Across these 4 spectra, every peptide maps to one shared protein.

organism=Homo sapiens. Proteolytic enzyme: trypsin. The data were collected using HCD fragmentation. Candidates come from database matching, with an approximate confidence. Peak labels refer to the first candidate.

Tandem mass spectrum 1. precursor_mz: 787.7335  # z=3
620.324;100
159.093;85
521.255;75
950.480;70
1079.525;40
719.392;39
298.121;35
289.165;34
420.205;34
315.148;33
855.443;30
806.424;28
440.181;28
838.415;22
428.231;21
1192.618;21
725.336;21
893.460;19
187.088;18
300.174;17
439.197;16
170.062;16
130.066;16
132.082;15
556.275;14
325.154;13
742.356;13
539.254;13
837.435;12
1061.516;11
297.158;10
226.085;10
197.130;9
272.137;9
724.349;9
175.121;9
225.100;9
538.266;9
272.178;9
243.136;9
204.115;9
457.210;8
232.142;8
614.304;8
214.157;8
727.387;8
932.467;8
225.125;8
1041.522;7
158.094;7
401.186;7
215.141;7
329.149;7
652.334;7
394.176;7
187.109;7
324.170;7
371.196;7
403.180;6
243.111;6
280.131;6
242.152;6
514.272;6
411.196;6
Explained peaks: y1 = 175.121 | y2 = 232.142 | y3 = 289.165 | y4 = 420.205 | y5 = 521.255 | y6 = 620.324 | y7 = 719.392 | y8 = 806.424 | y9 = 893.460 | y10 = 950.480 | y11 = 1079.525 | y12 = 1192.618 | b2 = 243.111 | b4 = 457.210 | b5 = 556.275 | b6 = 742.356 | b7 = 855.443 | b8 = 1041.522 | y1-NH3 = 158.094 | y3-NH3 = 272.137 | y4-NH3 = 403.180 | y10-H2O = 932.467 | y11-H2O = 1061.516 | b2-H2O = 225.100 | b2-NH3 = 226.085 | b3-H2O = 324.170 | b3-NH3 = 325.154 | b4-H2O = 439.197 | b4-NH3 = 440.181 | b5-H2O = 538.266 | b5-NH3 = 539.254 | b6-H2O = 724.349 | b6-NH3 = 725.336 | b7-H2O = 837.435 | b7-NH3 = 838.415 | internal SV = 187.109 | internal QL-CO = 214.157 | internal LE-CO = 215.141 | internal LE-H2O = 225.125 | internal QL = 242.152 | internal LE = 243.136 | internal WL-CO = 272.178 | internal WL = 300.174 | internal WQ = 315.148 | internal NVD = 329.149 | internal QLE = 371.196 | internal DVW = 401.186 | internal LWQ = 428.231 | internal DVWL = 514.272 | immonium W = 159.093
Best match: QNVDVWLWQLEGSSVVTMGGR
Posterior probability: 99%

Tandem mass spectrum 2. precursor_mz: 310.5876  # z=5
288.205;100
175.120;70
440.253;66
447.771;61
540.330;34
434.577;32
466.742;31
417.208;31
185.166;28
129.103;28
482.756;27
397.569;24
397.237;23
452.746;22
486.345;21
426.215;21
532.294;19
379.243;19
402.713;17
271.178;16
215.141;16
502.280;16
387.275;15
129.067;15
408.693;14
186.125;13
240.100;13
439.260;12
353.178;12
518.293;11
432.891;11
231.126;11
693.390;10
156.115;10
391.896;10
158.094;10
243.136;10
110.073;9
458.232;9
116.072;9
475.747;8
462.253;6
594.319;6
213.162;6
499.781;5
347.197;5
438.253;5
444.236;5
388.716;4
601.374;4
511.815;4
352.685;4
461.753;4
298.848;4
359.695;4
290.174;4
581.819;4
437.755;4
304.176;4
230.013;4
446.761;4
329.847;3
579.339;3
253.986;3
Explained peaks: y1 = 175.120 | y2 = 288.205 | y3 = 387.275 | y4 = 486.345 | y5 = 601.374 | y6²⁺ = 379.243 | y7²⁺ = 447.771 | y7³⁺ = 298.848 | y8²⁺ = 511.815 | y9²⁺ = 540.330 | b2 = 213.162 | b9²⁺ = 532.294 | b10²⁺ = 581.819 | y1-NH3 = 158.094 | y2-NH3 = 271.178 | y7-NH3²⁺ = 439.260 | a2 = 185.166 | internal GK = 186.125 | internal LE-CO = 215.141 | internal LE = 243.136 | immonium H = 110.073
Best match: VLEQGKHRDVVIR
Posterior probability: 99%

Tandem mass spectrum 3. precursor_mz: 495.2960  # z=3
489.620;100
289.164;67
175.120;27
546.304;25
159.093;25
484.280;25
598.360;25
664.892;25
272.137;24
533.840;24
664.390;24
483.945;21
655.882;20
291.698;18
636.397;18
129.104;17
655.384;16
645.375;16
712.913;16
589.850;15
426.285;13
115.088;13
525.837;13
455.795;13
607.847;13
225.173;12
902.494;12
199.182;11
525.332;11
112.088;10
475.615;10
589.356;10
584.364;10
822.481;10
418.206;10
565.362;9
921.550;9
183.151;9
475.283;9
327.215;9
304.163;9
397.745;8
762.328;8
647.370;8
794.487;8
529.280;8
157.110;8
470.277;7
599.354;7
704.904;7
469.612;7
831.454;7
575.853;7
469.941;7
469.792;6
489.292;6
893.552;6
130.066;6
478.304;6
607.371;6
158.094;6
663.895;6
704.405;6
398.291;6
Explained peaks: y1 = 175.120 | y2 = 289.164 | y3 = 418.206 | y4 = 546.304 | y5 = 645.375 | y6 = 831.454 | y7 = 902.494 | y10²⁺ = 607.847 | y11²⁺ = 664.390 | b3 = 327.215 | b4 = 426.285 | b5²⁺ = 291.698 | b8²⁺ = 469.792 | b9²⁺ = 533.840 | b10²⁺ = 598.360 | b11²⁺ = 655.384 | y1-H2O = 157.110 | y1-NH3 = 158.094 | y2-NH3 = 272.137 | y4-NH3 = 529.280 | b5-NH3 = 565.362 | b6-NH3 = 636.397 | b7-NH3 = 822.481 | b8-NH3 = 921.550 | b9-NH3²⁺ = 525.332 | b10-H2O²⁺ = 589.356 | b10-NH3²⁺ = 589.850 | a4 = 398.291 | p-H2O³⁺ = 489.292 | p-NH3³⁺ = 489.620 | immonium R-NH3 = 112.088 | immonium W = 159.093 | b9-NH3²⁺ 13C = 525.837 | b11²⁺ 13C = 655.882 | y11²⁺ 13C = 664.892
Best match: RLGVRAWVKENR
Posterior probability: 99%

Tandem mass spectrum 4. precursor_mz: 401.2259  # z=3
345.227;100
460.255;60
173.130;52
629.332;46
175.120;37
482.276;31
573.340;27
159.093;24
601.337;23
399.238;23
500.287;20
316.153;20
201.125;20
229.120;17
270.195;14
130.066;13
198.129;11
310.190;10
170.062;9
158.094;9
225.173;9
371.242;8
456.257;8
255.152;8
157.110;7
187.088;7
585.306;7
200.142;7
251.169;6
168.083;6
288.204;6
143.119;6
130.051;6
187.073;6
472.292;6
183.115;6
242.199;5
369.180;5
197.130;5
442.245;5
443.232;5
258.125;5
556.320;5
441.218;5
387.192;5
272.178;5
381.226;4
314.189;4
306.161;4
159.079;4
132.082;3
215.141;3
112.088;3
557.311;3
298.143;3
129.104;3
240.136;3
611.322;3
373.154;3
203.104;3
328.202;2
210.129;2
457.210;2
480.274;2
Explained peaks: y1 = 175.120 | y2 = 288.204 | y3 = 345.227 | y4 = 460.255 | y5 = 573.340 | b2 = 270.195 | b3 = 399.238 | b4 = 500.287 | b5 = 629.332 | y1-H2O = 157.110 | y1-NH3 = 158.094 | y3-NH3 = 328.202 | y4-H2O = 442.245 | y4-NH3 = 443.232 | b3-H2O = 381.226 | b4-H2O = 482.276 | b5-H2O = 611.322 | b5-H2O²⁺ = 306.161 | a2 = 242.199 | a3 = 371.242 | a4 = 472.292 | p²⁺ = 601.337 | internal LD-CO = 201.125 | internal LD = 229.120 | immonium R-NH3 = 112.088
Best match: RLETELDGLR
Posterior probability: 99%

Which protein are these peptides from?
3-hydroxyanthranilate 3,4-dioxygenase (HAAO, P46952).

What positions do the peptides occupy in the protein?
RLGVRAWVKENR (4-15), VLEQGKHRDVVIR (66-78), RLETELDGLR (108-117), QNVDVWLWQLEGSSVVTMGGR (224-244).

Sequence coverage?
20% (56 of 286 residues).